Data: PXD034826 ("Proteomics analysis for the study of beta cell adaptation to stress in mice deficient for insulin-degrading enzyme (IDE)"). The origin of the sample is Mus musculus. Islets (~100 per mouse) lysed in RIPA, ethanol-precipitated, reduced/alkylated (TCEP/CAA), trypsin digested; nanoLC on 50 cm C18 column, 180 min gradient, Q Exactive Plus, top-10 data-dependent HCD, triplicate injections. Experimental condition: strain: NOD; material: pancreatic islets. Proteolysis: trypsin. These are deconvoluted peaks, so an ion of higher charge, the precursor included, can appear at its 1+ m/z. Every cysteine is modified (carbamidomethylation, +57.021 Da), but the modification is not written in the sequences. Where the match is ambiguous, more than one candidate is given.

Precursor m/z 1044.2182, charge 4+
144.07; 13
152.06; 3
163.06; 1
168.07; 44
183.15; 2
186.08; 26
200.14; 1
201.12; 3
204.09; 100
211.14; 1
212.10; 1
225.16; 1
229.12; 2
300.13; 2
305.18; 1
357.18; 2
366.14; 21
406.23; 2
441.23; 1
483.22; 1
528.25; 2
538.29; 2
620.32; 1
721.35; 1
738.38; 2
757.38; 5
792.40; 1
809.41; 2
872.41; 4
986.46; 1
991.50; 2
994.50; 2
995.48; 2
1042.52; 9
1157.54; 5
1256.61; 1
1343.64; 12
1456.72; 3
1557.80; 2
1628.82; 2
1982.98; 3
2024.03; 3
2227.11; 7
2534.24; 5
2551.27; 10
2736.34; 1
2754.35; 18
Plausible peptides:
* DLQGNPIAN(HexNAc4Hex5)ATISVDGIDHDVTSAK (confidence 90%)
Modified residues: an N-glycan of composition HexNAc4Hex5 on N9
Theoretical neutral mass: 4172.8378 Da
Error: +1.4 ppm
Bonds covered: 17 of 24
Stretches of unproven order: D1-L2, G4-N5, P6-I7, G16-I17, D20-V21, S23-K25
Peaks accounted for:
| m/z | ion |
|---|---|
| 305.18 | y3 |
| 406.23 | y4 |
| 620.32 | y6 |
| 757.38 | y7 |
| 872.41 | y8 |
| 1042.52 | y10 |
| 1157.54 | y11 |
| 1256.61 | y12 |
| 1343.64 | y13 |
| 1456.72 | y14 |
| 1628.82 | y16 |
| 2024.03 | y20 |
| 229.12 | b2 |
| 357.18 | b3 |
| 738.38 | b7 |
| 809.41 | b8 |
| 994.50 | b10 |
| 200.14 | y2-H2O |
| 721.35 | b7-NH3 |
| 792.40 | b8-NH3 |
| 201.12 | a2 |
| 144.07 | HexNAc fragment oxonium |
| 168.07 | HexNAc-2H2O oxonium |
| 186.08 | HexNAc-H2O oxonium |
| 204.09 | HexNAc oxonium |
| 366.14 | HexHexNAc oxonium |
| 2551.27 | Y0 |
| 2754.35 | Y1 |
| 183.15 | internal PI-CO |
| 211.14 | internal PI |
| 212.10 | internal NP |
| 300.13 | internal QGN |